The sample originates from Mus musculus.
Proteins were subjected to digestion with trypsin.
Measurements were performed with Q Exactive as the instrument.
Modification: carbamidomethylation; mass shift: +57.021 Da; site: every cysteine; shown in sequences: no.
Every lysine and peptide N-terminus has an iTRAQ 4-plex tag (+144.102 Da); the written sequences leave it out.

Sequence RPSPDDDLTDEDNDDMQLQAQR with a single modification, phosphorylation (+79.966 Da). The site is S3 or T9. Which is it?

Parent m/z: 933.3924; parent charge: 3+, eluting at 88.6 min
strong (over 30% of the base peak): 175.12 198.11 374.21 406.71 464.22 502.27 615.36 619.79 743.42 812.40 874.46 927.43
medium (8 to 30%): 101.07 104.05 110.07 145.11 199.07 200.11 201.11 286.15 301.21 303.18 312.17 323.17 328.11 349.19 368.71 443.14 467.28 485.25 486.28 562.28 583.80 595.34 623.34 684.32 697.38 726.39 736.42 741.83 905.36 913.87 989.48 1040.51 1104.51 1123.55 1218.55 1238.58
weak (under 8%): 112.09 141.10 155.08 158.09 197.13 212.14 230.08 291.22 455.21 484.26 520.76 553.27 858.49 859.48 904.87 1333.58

Modification site T9, peptide RPSPDDDLT[+79.9663]DEDNDDMQLQAQR. Compatible with b7++ at 464.22, b6+ at 812.40 and b7+ at 927.43: T9. Not compatible: S3.

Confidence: near certain, 99%
Fragment ions:
ion	m/z
b7++	464.22
b7+	927.43
y3+	374.21
y5+	615.36
y4+	502.27
y1+	175.12
b6+	812.40
b10-H3PO4++	619.79
b6++	406.71
y6+	743.42
y7+	874.46
b5++	349.19
b5+	697.38
y8+	989.48
y2+	303.18
b9-H3PO4++	562.28
b15-H3PO4++	913.87
Q immonium	101.07
y6-NH3+	726.39
internal-PDDD	443.14
b10-H3PO4+	1238.58
y10+	1218.55
y2-NH3+	286.15
internal-PDD	328.11
b12-H3PO4++	741.83
y9+	1104.51
y4-NH3+	485.25
b3-H2O+	467.28
b1+	301.21
M immonium	104.05
b11-H3PO4++	684.32
b8+	1040.51
b9-H3PO4+	1123.55
cleaved tag	145.11
b7-H2O++	455.21
internal-DN	230.08
y1-NH3+	158.09
y4-H2O+	484.26
R-NH3 immonium	112.09
b8++	520.76
y11+	1333.58